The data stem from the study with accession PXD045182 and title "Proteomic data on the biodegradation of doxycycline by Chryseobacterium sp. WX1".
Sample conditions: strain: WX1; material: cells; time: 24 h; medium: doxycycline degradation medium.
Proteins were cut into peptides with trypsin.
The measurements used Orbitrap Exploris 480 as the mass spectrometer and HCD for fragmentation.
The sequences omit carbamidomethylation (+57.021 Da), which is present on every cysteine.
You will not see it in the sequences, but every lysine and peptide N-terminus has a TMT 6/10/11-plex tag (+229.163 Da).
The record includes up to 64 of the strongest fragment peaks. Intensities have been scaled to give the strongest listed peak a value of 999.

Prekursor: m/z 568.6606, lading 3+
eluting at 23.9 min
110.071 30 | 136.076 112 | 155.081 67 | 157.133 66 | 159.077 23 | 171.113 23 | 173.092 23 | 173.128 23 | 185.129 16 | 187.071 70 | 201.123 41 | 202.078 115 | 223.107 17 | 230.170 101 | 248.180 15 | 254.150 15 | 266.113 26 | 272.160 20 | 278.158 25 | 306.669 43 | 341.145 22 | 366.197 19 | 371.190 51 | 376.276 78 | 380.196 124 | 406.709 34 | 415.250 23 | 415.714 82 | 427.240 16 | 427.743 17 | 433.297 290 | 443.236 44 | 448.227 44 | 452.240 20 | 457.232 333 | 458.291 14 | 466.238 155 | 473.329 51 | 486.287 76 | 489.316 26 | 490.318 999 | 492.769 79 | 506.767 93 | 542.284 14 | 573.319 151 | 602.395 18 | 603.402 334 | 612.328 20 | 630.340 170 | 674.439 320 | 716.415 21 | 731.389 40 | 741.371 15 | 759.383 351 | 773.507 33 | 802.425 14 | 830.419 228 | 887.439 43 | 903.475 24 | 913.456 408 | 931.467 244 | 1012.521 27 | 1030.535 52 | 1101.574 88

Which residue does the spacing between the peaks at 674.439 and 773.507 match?
Subtraction gives 99.068, which matches the residue mass of valine (V) (99.068).

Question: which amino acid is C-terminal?
Lysine, written K.

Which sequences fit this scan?
ANASGEATVAIGGK, 0.99

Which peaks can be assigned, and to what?
376.276 y1 | 433.297 y2 | 490.318 y3 | 603.402 y4 | 674.439 y5 | 773.507 y6 | 415.250 b2 | 486.287 b3 | 573.319 b4 | 630.340 b5 | 759.383 b6 | 830.419 b7 | 931.467 b8 | 1030.535 b9 | 1101.574 b10 | 612.328 b5-H2O | 741.371 b6-H2O | 913.456 b8-H2O | 1012.521 b9-H2O | 458.291 a3 | 731.389 a6 | 802.425 a7 | 903.475 a8 | 155.081 internal AT-H2O | 157.133 internal AI-CO | 159.077 internal AS | 171.113 internal VA | 173.092 internal AT | 173.128 internal TV-CO | 185.129 internal AI | 187.071 internal GE | 201.123 internal TV | 254.150 internal ATV-H2O | 272.160 internal ATV | 230.170 intact tag

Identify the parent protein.
L-glutamate gamma-semialdehyde dehydrogenase (pruA, A0A1Z3W2Z1, Chryseobacterium indologenes), residues 385 to 398.

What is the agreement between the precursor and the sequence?
Using the theoretical m/z of 568.6613, one obtains an error of -1.2 ppm.

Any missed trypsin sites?
None.